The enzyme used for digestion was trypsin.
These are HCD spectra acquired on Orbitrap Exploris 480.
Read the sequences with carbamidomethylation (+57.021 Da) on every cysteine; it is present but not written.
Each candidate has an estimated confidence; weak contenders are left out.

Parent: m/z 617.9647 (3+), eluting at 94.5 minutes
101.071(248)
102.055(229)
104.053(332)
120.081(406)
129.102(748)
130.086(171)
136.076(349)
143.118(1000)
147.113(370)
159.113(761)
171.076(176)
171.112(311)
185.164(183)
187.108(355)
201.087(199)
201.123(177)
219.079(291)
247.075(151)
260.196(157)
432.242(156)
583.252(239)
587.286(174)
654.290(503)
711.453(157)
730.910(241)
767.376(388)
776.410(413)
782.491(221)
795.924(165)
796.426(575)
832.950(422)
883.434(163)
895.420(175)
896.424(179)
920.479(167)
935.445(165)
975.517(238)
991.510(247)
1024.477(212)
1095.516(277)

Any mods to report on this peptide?
No modifications to list.

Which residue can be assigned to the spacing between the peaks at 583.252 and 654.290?
Gap: 71.038 | Match: alanine (A) | Residue mass: 71.037

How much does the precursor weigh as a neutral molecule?
(m/z − 1.00728) × 3 = 1850.872 Da.

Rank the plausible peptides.
GISEEQIAEQLACFEK
Assignment confidence: 0.99
Alternatives: none

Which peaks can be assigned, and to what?
101.071	immonium Q
102.055	immonium E
120.081	immonium F
129.102	y1-H2O
130.086	y1-NH3
143.118	a2
147.113	y1
171.112	b2
583.252	y4
654.290	y5
767.376	y6
1024.477	y8
1095.516	y9

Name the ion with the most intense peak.
Identity of m/z 143.118: a2 - the first 2 residues (GI), charge 1+, minus CO.